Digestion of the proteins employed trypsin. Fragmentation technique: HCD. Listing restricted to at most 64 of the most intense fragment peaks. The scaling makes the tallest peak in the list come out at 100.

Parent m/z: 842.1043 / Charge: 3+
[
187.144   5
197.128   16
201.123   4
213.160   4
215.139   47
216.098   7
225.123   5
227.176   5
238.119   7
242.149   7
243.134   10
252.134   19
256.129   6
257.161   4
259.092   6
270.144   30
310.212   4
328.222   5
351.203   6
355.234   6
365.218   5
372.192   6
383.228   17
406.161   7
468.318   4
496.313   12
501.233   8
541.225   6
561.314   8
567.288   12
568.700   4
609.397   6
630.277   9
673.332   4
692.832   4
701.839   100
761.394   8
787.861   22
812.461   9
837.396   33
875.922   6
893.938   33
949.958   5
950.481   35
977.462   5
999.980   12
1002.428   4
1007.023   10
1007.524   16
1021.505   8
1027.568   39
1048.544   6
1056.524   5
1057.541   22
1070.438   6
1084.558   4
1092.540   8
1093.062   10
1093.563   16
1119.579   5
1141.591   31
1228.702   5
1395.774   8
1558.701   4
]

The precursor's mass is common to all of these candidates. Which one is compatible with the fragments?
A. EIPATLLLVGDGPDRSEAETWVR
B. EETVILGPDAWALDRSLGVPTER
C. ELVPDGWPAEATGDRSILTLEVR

The answer is A, EIPATLLLVGDGPDRSEAETWVR. b and y ion matches: 15 for A, 1 for B and 2 for C.

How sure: 99%
Fragment matches:
213.160 int(LV)
215.139 a2
225.123 b2-18
227.176 int(LL)
243.134 b2
252.134 int(PAT-18)
257.161 y2-17
270.144 int(PAT)
310.212 int(TLL-18)
328.222 int(TLL)
372.192 y6-18(2+)
383.228 int(IPAT)
496.313 int(PATLL)
561.314 y4
567.288 y9(2+)
609.397 int(PATLLL)
673.332 y11(2+)
692.832 y12-18(2+)
701.839 y12(2+)
761.394 y6
787.861 y14(2+)
837.396 y15(2+)
893.938 y16(2+)
950.481 y17(2+)
977.462 y8
1007.023 y18(2+)
1007.524 y18(2+) iso1
1048.544 y19-18(2+)
1057.541 y19(2+)
1084.558 y20-17(2+)
1093.062 y20(2+)
1093.563 y20(2+) iso1
1141.591 y21(2+)